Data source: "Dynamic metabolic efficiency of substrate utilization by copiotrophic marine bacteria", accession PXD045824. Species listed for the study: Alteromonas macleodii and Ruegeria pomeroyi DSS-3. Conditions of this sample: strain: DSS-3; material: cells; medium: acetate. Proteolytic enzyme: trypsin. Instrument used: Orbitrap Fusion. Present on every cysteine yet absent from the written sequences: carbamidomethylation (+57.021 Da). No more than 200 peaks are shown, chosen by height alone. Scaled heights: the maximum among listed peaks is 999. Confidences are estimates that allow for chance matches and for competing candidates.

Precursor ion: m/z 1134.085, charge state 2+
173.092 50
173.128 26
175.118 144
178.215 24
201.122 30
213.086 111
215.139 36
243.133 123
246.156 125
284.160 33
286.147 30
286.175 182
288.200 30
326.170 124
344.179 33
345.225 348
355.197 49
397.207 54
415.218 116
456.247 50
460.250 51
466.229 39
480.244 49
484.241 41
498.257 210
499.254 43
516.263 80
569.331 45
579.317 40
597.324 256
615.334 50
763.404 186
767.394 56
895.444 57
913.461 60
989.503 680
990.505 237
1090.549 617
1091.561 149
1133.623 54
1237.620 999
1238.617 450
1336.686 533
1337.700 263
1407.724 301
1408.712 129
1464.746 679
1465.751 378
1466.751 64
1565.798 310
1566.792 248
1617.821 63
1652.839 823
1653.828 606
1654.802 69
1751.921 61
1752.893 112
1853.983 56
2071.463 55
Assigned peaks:
175.118 → y1 +R
246.156 → y2 +A
345.225 → y3 +V
460.250 → y4 +D
763.404 → y7 +GFV
989.503 → y9 +PE
1090.549 → y10 +T
1237.620 → y11 +F
1336.686 → y12 +V
1407.724 → y13 +A
1464.746 → y14 +G
1565.798 → y15 +T
1652.839 → y16 +S
173.092 → b2 +TA
286.175 → b3 +I
415.218 → b4 +E
516.263 → b5 +T
615.334 → b6 +V
397.207 → b4-H2O
498.257 → b5-H2O
597.324 → b6-H2O
913.461 → b10-H2O
173.128 → internal TV-CO
201.122 → internal TV
215.139 → internal IE-CO
243.133 → internal IE
326.170 → internal IET-H2O
344.179 → internal IET
990.505 → y9 isotope
1091.561 → y10 isotope
1238.617 → y11 isotope
1337.700 → y12 isotope
1465.751 → y14 isotope
1466.751 → y14 2nd isotope
1566.792 → y15 isotope
1653.828 → y16 isotope
First choice: TAIETVSTGAVFTPEGFVDVAR - 99%
Elemental formula: C101H159N25O34 | Monoisotopic mass: 2266.1481 Da | Explained intensity: 88% | Cleavages seen: 17 of 21 | Protein match: DNA-binding response regulator, LuxR family (SPO1507, Q5LTA7) | Protein's organism: Ruegeria pomeroyi | Neutral mass: 2266.155 Da